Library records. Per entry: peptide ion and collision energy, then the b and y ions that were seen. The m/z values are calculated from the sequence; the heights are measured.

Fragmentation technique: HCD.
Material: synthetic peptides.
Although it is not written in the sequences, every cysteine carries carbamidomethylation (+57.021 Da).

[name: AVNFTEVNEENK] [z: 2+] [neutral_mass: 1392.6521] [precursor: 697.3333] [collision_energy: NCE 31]
|ProductMz|Rel. Int.|ion|
|-----|-----|-----|
|147.11|9|y1|
|171.11|71|b2|
|261.16|35|y2|
|285.16|91|b3|
|390.20|20|y3|
|432.22|11|b4|
|519.24|18|y4|
|533.27|4|b5|
|633.28|56|y5|
|662.31|4|b6|
|732.35|53|y6|
|761.38|2|b7|
|861.39|57|y7|
|962.44|100|y8|
|1004.47|1|b9|
|1109.51|34|y9|
|1223.55|36|y10|

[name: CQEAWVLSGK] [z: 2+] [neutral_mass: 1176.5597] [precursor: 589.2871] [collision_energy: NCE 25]
|ProductMz|Rel. Int.|ion|
|-----|-----|-----|
|147.11|6|y1|
|204.13|26|y2|
|289.10|87|b2|
|291.17|69|y3|
|404.25|57|y4|
|418.14|44|b3|
|489.18|24|b4|
|503.32|45|y5|
|509.27|4|y9(2+)|
|675.26|11|b5|
|689.40|50|y6|
|760.44|56|y7|
|774.32|13|b6|
|887.41|7|b7|
|889.48|100|y8|
|974.44|2|b8|
|1017.54|6|y9|

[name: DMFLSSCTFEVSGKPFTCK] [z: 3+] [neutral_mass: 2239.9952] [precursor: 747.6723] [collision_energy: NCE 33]
|ProductMz|Rel. Int.|ion|
|-----|-----|-----|
|147.11|8|y1|
|247.07|100|b2|
|307.14|16|y2|
|394.14|52|b3|
|408.19|15|y3|
|462.73|2|y8(2+)|
|507.23|3|b4|
|512.27|3|y9(2+)|
|555.26|2|y4|
|576.79|2|y10(2+)|
|650.32|6|y11(2+)|
|652.31|88|y5|
|700.85|9|y12(2+)|
|780.41|6|y6|
|780.86|12|y13(2+)|
|824.38|22|y14(2+)|
|837.43|26|y7|
|867.89|49|y15(2+)|
|924.46|75|y8|
|997.97|9|y17(2+)|
|1023.53|37|y9|
|1152.57|28|y10|
|1299.64|18|y11|
|1400.69|8|y12|

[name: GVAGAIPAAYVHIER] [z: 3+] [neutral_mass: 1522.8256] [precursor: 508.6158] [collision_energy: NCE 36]
|ProductMz|Rel. Int.|ion|
|-----|-----|-----|
|157.10|56|b2|
|175.12|16|y1|
|228.13|7|b3|
|277.66|7|y4(2+)|
|285.16|5|b4|
|304.16|7|y2|
|327.19|4|y5(2+)|
|356.19|5|b5|
|408.72|6|y6(2+)|
|417.25|12|y3|
|444.24|14|y7(2+)|
|479.76|12|y8(2+)|
|528.29|45|y9(2+)|
|554.30|45|y4|
|653.37|35|y5|
|816.44|31|y6|
|887.47|48|y7|
|958.51|38|y8|
|1055.56|100|y9|

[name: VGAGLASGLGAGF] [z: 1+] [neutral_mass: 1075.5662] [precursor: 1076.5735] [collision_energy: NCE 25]
|ProductMz|Rel. Int.|ion|
|-----|-----|-----|
|166.09|2|y1|
|285.16|4|b4|
|294.14|3|y3|
|351.17|13|y4|
|398.24|12|b5|
|464.25|8|y5|
|469.28|22|b6|
|521.27|24|y6|
|556.31|26|b7|
|608.30|79|y7|
|613.33|42|b8|
|679.34|45|y8|
|726.41|96|b9|
|783.44|44|b10|
|792.43|10|y9|
|849.45|15|y10|
|854.47|100|b11|
|911.49|34|b12|
|920.48|11|y11|
|977.51|10|y12|

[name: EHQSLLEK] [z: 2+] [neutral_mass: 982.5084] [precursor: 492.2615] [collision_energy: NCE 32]
|ProductMz|Rel. Int.|ion|
|-----|-----|-----|
|147.11|72|y1|
|267.11|100|b2|
|276.16|48|y2|
|389.24|34|y3|
|395.17|35|b3|
|427.74|87|y7(2+)|
|482.20|15|b4|
|502.32|22|y4|
|589.36|72|y5|
|595.28|36|b5|
|708.37|39|b6|
|717.41|85|y6|
|837.41|13|b7|

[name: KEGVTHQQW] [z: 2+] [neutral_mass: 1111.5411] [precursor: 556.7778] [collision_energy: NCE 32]
|ProductMz|Rel. Int.|ion|
|-----|-----|-----|
|205.10|46|y1|
|258.14|21|b2|
|326.67|10|b6(2+)|
|333.16|22|y2|
|390.70|71|b7(2+)|
|414.23|14|b4|
|454.73|94|b8(2+)|
|461.21|13|y3|
|515.28|13|b5|
|598.27|38|y4|
|652.34|100|b6|
|699.32|33|y5|
|780.40|98|b7|
|798.39|8|y6|
|855.41|81|y7|
|908.46|22|b8|
|984.45|49|y8|

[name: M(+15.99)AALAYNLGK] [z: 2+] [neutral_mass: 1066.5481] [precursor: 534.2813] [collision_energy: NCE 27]
|ProductMz|Rel. Int.|ion|
|-----|-----|-----|
|147.11|4|y1|
|204.13|17|y2|
|219.08|100|b2|
|290.12|71|b3|
|317.22|9|y3|
|389.73|2|y7(2+)|
|403.20|13|b4|
|431.26|11|y4|
|474.24|7|b5|
|594.32|32|y5|
|637.30|1|b6|
|665.36|56|y6|
|751.34|2|b7|
|778.45|58|y7|
|849.48|53|y8|
|864.43|1|b8|
|920.52|12|y9|

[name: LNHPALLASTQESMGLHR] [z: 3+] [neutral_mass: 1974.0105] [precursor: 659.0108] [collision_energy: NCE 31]
|ProductMz|Rel. Int.|ion|
|-----|-----|-----|
|175.12|32|y1|
|228.13|5|b2|
|241.65|4|y4(2+)|
|307.17|5|y5(2+)|
|312.18|20|y2|
|323.69|2|b6(2+)|
|350.68|10|y6(2+)|
|365.19|56|b3|
|380.23|5|b7(2+)|
|415.20|2|y7(2+)|
|415.75|9|b8(2+)|
|425.26|11|y3|
|479.23|3|y8(2+)|
|482.28|59|y4|
|529.76|5|y9(2+)|
|533.28|12|b5|
|573.27|5|y10(2+)|
|608.79|3|y11(2+)|
|613.32|33|y5|
|646.37|42|b6|
|665.33|3|y12(2+)|
|700.36|100|y6|
|721.87|2|y13(2+)|
|757.39|3|y14(2+)|
|759.45|34|b7|
|805.92|17|y15(2+)|
|829.40|88|y7|
|830.49|19|b8|
|917.52|12|b9|
|957.46|36|y8|
|1018.57|4|b10|
|1058.50|17|y9|
|1145.54|22|y10|
|1216.57|18|y11|
|1329.66|6|y12|
|1442.74|2|y13|